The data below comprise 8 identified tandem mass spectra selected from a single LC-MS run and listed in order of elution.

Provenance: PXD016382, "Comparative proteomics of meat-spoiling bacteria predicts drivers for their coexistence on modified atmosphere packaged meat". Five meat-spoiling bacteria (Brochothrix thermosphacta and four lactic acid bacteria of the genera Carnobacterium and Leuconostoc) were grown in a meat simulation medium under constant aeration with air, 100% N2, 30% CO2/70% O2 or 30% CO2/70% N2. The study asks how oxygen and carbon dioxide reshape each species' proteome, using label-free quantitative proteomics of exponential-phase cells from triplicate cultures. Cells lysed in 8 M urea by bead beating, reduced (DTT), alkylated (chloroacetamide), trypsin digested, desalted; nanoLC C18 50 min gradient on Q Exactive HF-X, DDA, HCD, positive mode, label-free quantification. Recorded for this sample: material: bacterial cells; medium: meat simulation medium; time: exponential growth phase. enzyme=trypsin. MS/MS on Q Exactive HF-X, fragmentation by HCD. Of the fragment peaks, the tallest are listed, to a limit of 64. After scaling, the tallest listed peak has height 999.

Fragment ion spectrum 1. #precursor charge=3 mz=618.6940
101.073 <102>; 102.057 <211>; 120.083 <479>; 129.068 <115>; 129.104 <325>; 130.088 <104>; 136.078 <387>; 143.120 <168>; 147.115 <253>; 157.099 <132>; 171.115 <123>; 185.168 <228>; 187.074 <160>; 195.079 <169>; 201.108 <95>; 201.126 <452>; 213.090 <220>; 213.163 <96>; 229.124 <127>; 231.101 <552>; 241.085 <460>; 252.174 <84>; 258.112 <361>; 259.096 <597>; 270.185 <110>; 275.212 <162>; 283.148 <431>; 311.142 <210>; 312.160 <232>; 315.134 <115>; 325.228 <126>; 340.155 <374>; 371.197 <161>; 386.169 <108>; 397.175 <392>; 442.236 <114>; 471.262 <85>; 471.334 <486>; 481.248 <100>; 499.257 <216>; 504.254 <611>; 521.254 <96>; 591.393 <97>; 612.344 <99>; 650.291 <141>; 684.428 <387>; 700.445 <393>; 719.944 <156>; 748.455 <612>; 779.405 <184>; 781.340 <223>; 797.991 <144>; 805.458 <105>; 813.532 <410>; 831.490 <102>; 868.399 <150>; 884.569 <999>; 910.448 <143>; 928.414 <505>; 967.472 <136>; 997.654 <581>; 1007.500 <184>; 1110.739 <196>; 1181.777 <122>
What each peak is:
| m/z | ion |
|---|---|
| 101.07 | immonium Q |
| 102.06 | a1 |
| 129.07 | int. GA |
| 129.10 | y1-H2O |
| 130.09 | y1-NH3 |
| 147.12 | y1 |
| 157.10 | int. VG |
| 187.07 | int. GE |
| 231.10 | a2 |
| 241.09 | b2-H2O |
| 258.11 | int. AGE |
| 259.10 | b2 |
| 275.21 | y2 |
| 315.13 | int. GAGE |
| 325.23 | int. PVK |
| 340.16 | b3-H2O |
| 371.20 | int. GEAL |
| 397.18 | b4-H2O |
| 471.33 | y4 |
| 591.39 | y11(2+) |
| 684.43 | y13(2+) |
| 700.45 | y6 |
| 719.94 | y14(2+) |
| 748.46 | y15(2+) |
| 797.99 | y16(2+) |
| 813.53 | y7 |
| 884.57 | y8 |
| 997.65 | y9 |
| 1110.74 | y10 |
| 1181.78 | y11 |
Plausible peptides:
* EEVGAGEALIALTQPVKK as its M+1 isotope (firm, 99%)

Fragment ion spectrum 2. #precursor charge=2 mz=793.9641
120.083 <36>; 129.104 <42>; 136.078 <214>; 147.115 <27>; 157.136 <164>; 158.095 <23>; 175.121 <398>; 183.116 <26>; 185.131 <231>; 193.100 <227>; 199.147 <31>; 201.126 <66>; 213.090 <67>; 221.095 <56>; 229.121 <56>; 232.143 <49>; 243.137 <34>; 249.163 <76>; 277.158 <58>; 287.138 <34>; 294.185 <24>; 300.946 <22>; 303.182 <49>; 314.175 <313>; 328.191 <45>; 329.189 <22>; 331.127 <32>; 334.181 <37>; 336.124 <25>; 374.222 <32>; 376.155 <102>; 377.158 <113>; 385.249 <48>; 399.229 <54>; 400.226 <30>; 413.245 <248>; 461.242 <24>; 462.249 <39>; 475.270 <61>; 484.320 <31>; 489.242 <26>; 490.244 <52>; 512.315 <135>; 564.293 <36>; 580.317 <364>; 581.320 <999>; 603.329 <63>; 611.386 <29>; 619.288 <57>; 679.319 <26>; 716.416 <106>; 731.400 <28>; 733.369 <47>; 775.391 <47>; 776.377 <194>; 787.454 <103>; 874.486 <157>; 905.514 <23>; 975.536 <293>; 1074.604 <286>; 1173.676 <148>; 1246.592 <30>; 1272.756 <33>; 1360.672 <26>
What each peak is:
| m/z | ion |
|---|---|
| 157.14 | a2 |
| 158.10 | y1-NH3 |
| 175.12 | y1 |
| 183.12 | int. VT-H2O |
| 185.13 | b2 |
| 199.15 | int. VV |
| 201.13 | int. VT |
| 229.12 | int. EV |
| 232.14 | y2 |
| 243.14 | int. IE |
| 303.18 | y3 |
| 314.18 | b3 |
| 328.19 | int. EVV |
| 374.22 | y4 |
| 385.25 | a4 |
| 400.23 | int. SALQ |
| 413.25 | b4 |
| 475.27 | y5 |
| 484.32 | a5 |
| 512.32 | b5 |
| 603.33 | y6 |
| 611.39 | b6 |
| 716.42 | y7 |
| 787.45 | y8 |
| 874.49 | y9 |
| 975.54 | y10 |
| 1074.60 | y11 |
| 1173.68 | y12 |
| 1272.76 | y13 |
Plausible peptides:
* AIEVVVTSALQTAAGR as its M+1 isotope (firm, 99%)

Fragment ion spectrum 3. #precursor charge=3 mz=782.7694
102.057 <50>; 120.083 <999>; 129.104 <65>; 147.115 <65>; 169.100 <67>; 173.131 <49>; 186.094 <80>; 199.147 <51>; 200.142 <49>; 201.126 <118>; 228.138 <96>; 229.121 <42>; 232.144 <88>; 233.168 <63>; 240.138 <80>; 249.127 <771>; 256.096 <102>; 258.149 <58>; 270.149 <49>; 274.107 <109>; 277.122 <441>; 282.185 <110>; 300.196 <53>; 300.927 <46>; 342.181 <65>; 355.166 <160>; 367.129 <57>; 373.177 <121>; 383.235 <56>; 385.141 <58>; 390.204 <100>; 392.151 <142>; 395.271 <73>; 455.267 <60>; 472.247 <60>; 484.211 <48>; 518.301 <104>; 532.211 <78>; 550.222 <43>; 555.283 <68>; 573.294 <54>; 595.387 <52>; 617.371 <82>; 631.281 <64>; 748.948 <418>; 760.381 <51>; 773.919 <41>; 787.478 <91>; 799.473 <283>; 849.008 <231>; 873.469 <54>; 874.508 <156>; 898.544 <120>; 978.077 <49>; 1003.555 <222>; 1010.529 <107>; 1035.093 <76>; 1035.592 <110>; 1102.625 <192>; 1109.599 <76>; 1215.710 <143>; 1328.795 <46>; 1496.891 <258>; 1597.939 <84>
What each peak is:
| m/z | ion |
|---|---|
| 102.06 | immonium E |
| 120.08 | immonium F |
| 129.10 | y1-H2O |
| 147.12 | y1 |
| 169.10 | int. PA |
| 173.13 | int. TV-CO |
| 199.15 | int. VV |
| 201.13 | int. TV |
| 229.12 | int. VE |
| 249.13 | a2 |
| 256.10 | int. DGT-H2O |
| 258.15 | y2-H2O |
| 270.15 | int. TPA |
| 274.11 | int. DGT |
| 277.12 | b2 |
| 282.19 | int. PAL |
| 300.20 | int. TVV |
| 373.18 | y3-NH3 |
| 383.24 | int. TPAL |
| 390.20 | y3 |
| 392.15 | b3 |
| 395.27 | int. PALL |
| 518.30 | y4 |
| 532.21 | b5-H2O |
| 550.22 | b5 |
| 617.37 | y5 |
| 631.28 | b6-H2O |
| 748.95 | y14(2+) |
| 787.48 | y7 |
| 799.47 | y15(2+) |
| 849.01 | y16(2+) |
| 874.51 | y8 |
| 898.54 | y17(2+) |
| 1003.56 | y9 |
| 1035.09 | y20(2+) |
| 1035.59 | y20(2+) 13C |
| 1102.63 | y10 |
| 1215.71 | y11 |
| 1328.80 | y12 |
| 1496.89 | y14 |
| 1597.94 | y15 |
Plausible peptides:
* FEDGTVVTPALLVESGIVKNEK as its M+1 isotope (firm, 99%)

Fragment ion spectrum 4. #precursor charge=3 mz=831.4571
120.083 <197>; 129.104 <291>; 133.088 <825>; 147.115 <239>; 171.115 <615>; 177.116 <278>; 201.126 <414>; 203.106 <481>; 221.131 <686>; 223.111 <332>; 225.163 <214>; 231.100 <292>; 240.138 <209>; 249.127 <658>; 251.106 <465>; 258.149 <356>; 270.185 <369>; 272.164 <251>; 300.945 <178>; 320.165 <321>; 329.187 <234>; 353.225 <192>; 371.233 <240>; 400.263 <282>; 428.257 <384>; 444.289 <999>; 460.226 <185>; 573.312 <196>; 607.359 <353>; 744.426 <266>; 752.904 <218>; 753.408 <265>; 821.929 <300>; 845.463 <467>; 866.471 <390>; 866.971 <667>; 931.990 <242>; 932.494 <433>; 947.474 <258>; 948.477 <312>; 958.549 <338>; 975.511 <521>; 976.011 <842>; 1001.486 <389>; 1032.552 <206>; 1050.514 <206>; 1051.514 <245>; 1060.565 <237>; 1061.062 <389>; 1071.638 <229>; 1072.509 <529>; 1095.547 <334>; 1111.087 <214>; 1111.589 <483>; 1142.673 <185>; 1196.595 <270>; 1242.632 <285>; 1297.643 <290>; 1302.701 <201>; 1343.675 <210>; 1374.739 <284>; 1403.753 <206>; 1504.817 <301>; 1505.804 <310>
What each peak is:
| m/z | ion |
|---|---|
| 129.10 | y1-H2O |
| 147.12 | y1 |
| 171.12 | b2 |
| 240.14 | int. GVT-H2O |
| 258.15 | int. GVT |
| 270.19 | b3 |
| 272.16 | int. TGL |
| 329.19 | int. GGIT |
| 353.23 | b4-H2O |
| 371.23 | b4 |
| 400.26 | a5 |
| 428.26 | b5 |
| 444.29 | y4 |
| 607.36 | y5 |
| 752.90 | y13(2+) |
| 753.41 | y13(2+) 13C |
| 845.46 | y7 |
| 866.47 | y16(2+) |
| 866.97 | y16(2+) 13C |
| 931.99 | y17(2+) |
| 932.49 | y17(2+) 13C |
| 958.55 | y8 |
| 975.51 | y18(2+) |
| 976.01 | y18(2+) 13C |
| 1060.57 | y20(2+) |
| 1061.06 | y20(2+) 13C |
| 1071.64 | y9 |
| 1111.09 | y21(2+) |
| 1111.59 | y21(2+) 13C |
| 1142.67 | y10 |
| 1302.70 | y11 |
| 1403.75 | y12 |
| 1504.82 | y13 |
Plausible peptides:
* IGVTGLSMGGITTC[Carbamidomethyl]ALLTHYPSIK as its M+2 isotope (firm, 99%)

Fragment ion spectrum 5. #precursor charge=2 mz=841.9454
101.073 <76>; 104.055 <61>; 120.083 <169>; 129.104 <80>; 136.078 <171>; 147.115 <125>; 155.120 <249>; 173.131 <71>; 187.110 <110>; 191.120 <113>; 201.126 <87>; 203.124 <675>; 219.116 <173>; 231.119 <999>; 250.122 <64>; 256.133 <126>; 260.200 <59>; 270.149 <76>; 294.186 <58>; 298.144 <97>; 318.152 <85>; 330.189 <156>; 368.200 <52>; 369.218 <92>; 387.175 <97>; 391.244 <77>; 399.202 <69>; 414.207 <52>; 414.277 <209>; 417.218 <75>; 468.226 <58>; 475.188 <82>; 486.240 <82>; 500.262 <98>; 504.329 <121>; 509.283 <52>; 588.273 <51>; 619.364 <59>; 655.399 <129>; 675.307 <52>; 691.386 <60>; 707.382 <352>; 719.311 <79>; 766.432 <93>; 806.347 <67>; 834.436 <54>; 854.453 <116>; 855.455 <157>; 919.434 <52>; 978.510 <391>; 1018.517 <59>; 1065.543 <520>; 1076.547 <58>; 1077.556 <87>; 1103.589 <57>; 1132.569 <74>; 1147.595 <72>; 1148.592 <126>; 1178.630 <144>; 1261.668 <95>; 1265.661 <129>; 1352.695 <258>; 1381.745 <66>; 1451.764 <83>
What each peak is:
| m/z | ion |
|---|---|
| 104.06 | immonium M |
| 120.08 | immonium F |
| 129.10 | y1-H2O |
| 147.12 | y1 |
| 173.13 | int. SI-CO |
| 187.11 | int. VS |
| 201.13 | int. SI |
| 203.12 | a2 |
| 231.12 | b2 |
| 260.20 | y2 |
| 318.15 | int. MVS |
| 330.19 | b3 |
| 391.24 | y3 |
| 417.22 | b4 |
| 475.19 | int. PDFD |
| 486.24 | b5-H2O |
| 504.33 | y4 |
| 588.27 | int. PDFDL |
| 766.43 | y6 |
| 978.51 | y8 |
| 1065.54 | y9 |
| 1178.63 | y10 |
| 1265.66 | y11 |
| 1352.70 | y12 |
| 1451.76 | y13 |
Plausible peptides:
* VMVSSISPDFDLMIK as its M+1 isotope (firm, 99%)

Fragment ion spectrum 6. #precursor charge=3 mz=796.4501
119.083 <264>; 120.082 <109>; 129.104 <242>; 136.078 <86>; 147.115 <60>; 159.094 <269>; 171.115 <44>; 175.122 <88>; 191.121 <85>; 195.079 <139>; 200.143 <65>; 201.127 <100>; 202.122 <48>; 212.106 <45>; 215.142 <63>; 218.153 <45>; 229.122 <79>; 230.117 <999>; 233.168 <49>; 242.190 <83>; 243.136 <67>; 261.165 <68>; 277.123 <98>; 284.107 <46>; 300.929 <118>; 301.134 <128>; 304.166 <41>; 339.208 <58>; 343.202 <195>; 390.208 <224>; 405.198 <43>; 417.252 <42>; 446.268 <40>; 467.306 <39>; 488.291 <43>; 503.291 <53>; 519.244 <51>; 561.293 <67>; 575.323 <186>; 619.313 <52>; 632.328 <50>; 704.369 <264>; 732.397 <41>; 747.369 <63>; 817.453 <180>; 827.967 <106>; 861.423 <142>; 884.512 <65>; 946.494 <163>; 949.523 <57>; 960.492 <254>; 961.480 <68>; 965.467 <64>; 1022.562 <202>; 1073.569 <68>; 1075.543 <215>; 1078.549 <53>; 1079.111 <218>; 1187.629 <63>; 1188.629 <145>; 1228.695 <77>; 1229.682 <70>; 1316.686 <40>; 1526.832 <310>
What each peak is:
| m/z | ion |
|---|---|
| 120.08 | immonium F |
| 175.12 | y1 |
| 202.12 | a2 |
| 212.11 | b2-H2O |
| 215.14 | int. EL-CO |
| 230.12 | b2 |
| 233.17 | int. IF-CO |
| 242.19 | int. LK |
| 243.14 | int. EL |
| 261.17 | int. IF |
| 277.12 | int. FE |
| 304.17 | y2 |
| 339.21 | int. PLQ |
| 343.20 | b3 |
| 390.21 | int. IFE |
| 417.25 | y3 |
| 467.31 | int. KPLQ |
| 488.29 | y4 |
| 503.29 | int. IFEL |
| 575.32 | y5 |
| 619.31 | b5 |
| 704.37 | y6 |
| 732.40 | b6 |
| 817.45 | y7 |
| 827.97 | y14(2+) |
| 884.51 | y15(2+) |
| 946.49 | y8 |
| 1022.56 | y17(2+) |
| 1075.54 | y9 |
| 1079.11 | y18(2+) |
| 1188.63 | y10 |
| 1316.69 | y11 |
| 1526.83 | y13 |
Plausible peptides:
* TQIFELKPLQIEEIESALER as its M+1 isotope (firm, 99%)

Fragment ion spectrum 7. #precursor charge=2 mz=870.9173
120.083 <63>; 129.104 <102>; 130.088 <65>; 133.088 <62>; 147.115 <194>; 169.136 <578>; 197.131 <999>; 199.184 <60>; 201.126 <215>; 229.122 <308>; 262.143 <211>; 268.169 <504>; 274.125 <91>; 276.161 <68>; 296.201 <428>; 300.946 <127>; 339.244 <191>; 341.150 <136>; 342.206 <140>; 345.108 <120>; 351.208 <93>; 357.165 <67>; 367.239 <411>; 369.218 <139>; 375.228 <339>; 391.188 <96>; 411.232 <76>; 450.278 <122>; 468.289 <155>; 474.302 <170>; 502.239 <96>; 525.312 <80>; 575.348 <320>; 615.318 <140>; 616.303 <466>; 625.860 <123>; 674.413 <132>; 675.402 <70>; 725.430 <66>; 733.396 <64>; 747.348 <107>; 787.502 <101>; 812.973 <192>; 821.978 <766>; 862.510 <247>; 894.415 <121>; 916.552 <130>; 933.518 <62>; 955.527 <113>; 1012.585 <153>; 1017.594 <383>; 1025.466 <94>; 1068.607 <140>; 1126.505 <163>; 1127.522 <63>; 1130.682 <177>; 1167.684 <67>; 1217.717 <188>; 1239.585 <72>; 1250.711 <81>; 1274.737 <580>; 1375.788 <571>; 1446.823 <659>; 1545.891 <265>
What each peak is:
| m/z | ion |
|---|---|
| 120.08 | immonium F |
| 129.10 | y1-H2O |
| 130.09 | y1-NH3 |
| 147.12 | y1 |
| 201.13 | a2 |
| 229.12 | b2 |
| 276.16 | y2 |
| 342.21 | b3 |
| 391.19 | y3 |
| 502.24 | b4 |
| 615.32 | b5 |
| 616.30 | y5 |
| 747.35 | y6 |
| 894.42 | y7 |
| 1025.47 | y8 |
| 1126.51 | y9 |
| 1239.59 | y10 |
Plausible peptides:
* DLLC[Carbamidomethyl]LTMFMPQN[Deamidated]EK (firm, 98%)

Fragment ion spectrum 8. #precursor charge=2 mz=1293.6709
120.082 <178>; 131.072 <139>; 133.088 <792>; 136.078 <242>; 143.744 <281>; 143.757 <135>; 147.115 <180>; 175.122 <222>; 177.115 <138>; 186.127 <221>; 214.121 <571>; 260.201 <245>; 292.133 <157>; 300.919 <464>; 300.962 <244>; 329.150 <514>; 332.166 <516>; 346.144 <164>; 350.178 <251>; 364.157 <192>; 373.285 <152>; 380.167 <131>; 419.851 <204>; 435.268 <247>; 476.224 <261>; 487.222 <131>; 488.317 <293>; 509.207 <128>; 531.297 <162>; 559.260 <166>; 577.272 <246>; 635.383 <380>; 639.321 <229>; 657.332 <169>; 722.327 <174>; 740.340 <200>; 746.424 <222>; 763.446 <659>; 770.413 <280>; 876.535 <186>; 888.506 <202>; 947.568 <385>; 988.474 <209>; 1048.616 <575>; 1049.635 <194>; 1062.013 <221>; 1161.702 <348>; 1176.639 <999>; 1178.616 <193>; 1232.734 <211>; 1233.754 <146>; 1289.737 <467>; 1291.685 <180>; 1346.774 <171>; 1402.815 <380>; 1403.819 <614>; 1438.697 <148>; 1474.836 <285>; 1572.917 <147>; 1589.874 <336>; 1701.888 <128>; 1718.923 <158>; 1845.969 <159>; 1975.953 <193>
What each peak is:
| m/z | ion |
|---|---|
| 120.08 | immonium F |
| 136.08 | immonium Y |
| 147.12 | y1 |
| 186.13 | a2 |
| 214.12 | b2 |
| 260.20 | y2 |
| 292.13 | int. YQ |
| 329.15 | b3 |
| 346.14 | int. DFT-H2O |
| 364.16 | int. DFT |
| 373.29 | y3 |
| 476.22 | b4 |
| 488.32 | y4 |
| 559.26 | b5-H2O |
| 577.27 | b5 |
| 635.38 | y5 |
| 722.33 | b6-H2O |
| 740.34 | b6 |
| 746.42 | y6-NH3 |
| 763.45 | y6 |
| 876.54 | y7 |
| 947.57 | y8 |
| 1048.62 | y9 |
| 1161.70 | y10 |
| 1232.73 | y11 |
| 1346.77 | y12 |
| 1403.82 | y13 |
| 1474.84 | y14 |
| 1589.87 | y15 |
| 1845.97 | y17 |
Plausible peptides:
* NVDFTYQQDAGNALTAIQFDLLK as its M+1 isotope (good, 95%)